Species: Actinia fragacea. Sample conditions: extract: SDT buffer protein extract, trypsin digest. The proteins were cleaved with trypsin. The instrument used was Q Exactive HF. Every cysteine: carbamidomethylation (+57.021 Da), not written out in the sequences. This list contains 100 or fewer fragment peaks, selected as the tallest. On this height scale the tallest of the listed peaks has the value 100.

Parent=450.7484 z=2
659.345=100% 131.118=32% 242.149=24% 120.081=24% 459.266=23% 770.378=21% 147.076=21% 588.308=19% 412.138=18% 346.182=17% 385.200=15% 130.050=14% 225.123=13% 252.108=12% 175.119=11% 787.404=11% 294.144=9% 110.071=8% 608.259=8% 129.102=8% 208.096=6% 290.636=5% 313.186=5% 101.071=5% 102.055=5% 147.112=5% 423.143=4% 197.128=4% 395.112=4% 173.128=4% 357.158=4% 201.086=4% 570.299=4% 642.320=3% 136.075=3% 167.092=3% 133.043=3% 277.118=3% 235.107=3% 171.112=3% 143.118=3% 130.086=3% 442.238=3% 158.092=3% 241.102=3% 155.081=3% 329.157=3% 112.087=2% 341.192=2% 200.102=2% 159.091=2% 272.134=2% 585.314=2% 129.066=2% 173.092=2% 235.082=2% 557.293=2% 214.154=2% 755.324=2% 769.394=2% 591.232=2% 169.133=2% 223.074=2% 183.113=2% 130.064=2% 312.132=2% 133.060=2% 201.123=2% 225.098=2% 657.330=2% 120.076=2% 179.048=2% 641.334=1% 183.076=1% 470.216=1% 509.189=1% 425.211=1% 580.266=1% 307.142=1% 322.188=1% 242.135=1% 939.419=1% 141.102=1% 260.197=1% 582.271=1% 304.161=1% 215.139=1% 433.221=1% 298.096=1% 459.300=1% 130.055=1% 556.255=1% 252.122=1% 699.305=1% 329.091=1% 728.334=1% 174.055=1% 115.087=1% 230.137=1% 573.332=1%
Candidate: LQAELGNR, very high
PTMs: none
Molecular formula: C37H65N13O13
Calculated mass: 899.4825 Da
Precursor mass error: -0.3 ppm
Share of listed intensity explained: 52%
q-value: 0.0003
Observed mass: 899.482 Da
Stretches of unproven order: G6-N7
Matched peaks:
101.07  immonium Q
102.06  immonium E
112.09  immonium R-NH3
143.12  LG-CO internal
158.09  y1-NH3
171.11  LG internal
173.09  AE-CO internal
175.12  y1
183.08  AE-H2O internal
200.10  QA internal
201.09  AE internal
214.15  a2
225.12  b2-NH3
230.14  y4++
242.15  b2
272.13  y2-NH3
313.19  b3
329.16  y3-NH3
346.18  y3
385.20  y7-H2O++
459.27  y4
570.30  y5-H2O
588.31  y5
641.33  y6-H2O
642.32  y6-NH3
659.35  y6
769.39  y7-H2O
770.38  y7-NH3
787.40  y7